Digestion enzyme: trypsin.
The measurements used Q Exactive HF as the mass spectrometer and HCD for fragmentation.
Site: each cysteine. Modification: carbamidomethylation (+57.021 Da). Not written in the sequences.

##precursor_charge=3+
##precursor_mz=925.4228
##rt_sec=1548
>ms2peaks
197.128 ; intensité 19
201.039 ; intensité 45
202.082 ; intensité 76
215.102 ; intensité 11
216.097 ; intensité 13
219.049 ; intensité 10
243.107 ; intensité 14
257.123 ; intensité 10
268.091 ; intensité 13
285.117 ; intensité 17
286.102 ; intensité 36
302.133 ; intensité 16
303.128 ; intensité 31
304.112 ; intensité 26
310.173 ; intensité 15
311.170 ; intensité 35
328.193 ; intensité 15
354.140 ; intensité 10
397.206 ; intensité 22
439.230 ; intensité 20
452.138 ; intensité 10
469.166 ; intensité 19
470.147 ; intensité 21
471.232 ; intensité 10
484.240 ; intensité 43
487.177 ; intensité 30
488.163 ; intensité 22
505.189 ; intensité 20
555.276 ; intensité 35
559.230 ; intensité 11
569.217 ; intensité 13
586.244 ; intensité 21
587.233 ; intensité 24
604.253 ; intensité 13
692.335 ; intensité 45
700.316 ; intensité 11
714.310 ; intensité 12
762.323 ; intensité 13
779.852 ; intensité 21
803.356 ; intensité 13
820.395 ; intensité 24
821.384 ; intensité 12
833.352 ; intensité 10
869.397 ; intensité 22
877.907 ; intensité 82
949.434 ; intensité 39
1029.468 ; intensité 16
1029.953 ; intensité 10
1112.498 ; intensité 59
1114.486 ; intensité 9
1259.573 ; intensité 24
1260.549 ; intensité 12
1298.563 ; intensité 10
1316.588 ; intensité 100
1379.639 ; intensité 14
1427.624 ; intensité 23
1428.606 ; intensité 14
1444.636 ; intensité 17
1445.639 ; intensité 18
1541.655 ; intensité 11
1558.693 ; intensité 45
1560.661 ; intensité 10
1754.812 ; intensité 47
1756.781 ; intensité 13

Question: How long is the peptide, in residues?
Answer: The peptide is 25 residues long.

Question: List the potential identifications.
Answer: SNTSDVLSSEPVNQGFYEQHASSYK (secure, 99%)

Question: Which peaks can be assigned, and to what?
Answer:
1316.59,y11+
877.91,y15++
202.08,b2+
1112.50,y9+
1754.81,y15+
692.34,y6+
1558.69,y13+
484.24,y4+
949.43,y8+
286.10,b3-NH3+
555.28,y5+
311.17,int(PVN)
303.13,b3+
487.18,b5-H2O+
304.11,int(TSD)
1259.57,y10+
820.40,y7+
587.23,b6-NH3+
1427.62,y12-NH3+
869.40,y15-NH3++
488.16,b5-NH3+
397.21,y3+
586.24,b6-H2O+
779.85,y13++
439.23,int(PVNQ)
505.19,b5+
197.13,int(PV)
1445.64,y12+ iso1
1444.64,y12+
285.12,b3-H2O+
302.13,int(SDV)
1029.47,y18++
310.17,y2+
243.11,int(NQ)
216.10,int(NT)
604.25,b6+
803.36,y7-NH3+
714.31,y12-NH3++
1541.66,y13-NH3+
215.10,int(DV)
700.32,b7-NH3+
1298.56,y11-H2O+

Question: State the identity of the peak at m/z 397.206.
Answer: m/z 397.206 = y3+; the last 3 residues (SYK), charge 1+.

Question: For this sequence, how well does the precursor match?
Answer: By calculation the m/z is 925.4229, which means an error of -0.1 ppm.